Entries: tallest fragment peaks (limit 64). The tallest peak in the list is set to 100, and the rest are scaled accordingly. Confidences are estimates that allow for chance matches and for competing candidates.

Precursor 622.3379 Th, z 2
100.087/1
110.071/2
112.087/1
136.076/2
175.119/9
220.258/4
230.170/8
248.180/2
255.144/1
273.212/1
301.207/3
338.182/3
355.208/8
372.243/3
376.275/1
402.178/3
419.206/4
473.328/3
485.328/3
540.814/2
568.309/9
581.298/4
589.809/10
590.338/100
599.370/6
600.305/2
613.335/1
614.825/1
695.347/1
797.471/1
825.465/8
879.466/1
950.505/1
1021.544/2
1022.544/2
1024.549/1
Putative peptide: [+229.1629]-AAINPEPM[+15.9949]R [0.99]
Chemical formula: C50[13C]4H91N14[15N]O16S
Calculated monoisotopic mass: 1242.6593 Da
Precursor error: +1.5 ppm
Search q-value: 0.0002
Organism: Oceanidesulfovibrio marinus
Observed mass: 1242.661 Da
Fragment assignments:
175.119,y1
419.206,y3
301.207,b1
372.243,b2
485.328,b3
599.370,b4
825.465,b6
355.208,y3-64
402.178,y3-17
695.347,y6-64
879.466,y8-64
273.212,a1
797.471,a6
590.338,precursor-64(2+)
613.335,precursor-18(2+)
112.087,imm. R-17
230.170,intact tag

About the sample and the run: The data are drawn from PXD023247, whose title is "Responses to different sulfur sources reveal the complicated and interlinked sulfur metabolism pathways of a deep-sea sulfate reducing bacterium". Taxonomy: Oceanidesulfovibrio marinus. Sample conditions: run type: fraction series; strain: CS1; material: cells. Digested with trypsin. Instrument = Q Exactive Plus; fragmentation = HCD.